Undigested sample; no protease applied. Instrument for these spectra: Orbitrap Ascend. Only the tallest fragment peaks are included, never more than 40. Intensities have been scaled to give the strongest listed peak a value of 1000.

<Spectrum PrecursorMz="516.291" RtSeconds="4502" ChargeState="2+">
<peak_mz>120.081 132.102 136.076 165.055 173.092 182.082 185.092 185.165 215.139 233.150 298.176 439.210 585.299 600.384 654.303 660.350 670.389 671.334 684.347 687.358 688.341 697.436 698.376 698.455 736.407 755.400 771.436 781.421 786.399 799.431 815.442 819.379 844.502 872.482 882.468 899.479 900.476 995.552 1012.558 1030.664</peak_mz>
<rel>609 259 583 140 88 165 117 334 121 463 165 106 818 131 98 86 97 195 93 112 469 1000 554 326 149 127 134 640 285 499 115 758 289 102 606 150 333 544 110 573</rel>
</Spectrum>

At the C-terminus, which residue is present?
Leucine or isoleucine (L/I).

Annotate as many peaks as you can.
132.102	y1+ +L
233.150	y2+ +T
585.299	b5+
799.431	b7+ +IT
900.476	b8+ +T
215.139	y2-H2O+
781.421	b7-H2O+
882.468	b8-H2O+
771.436	a7+
872.482	a8+

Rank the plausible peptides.
RDLAEITTL [99%]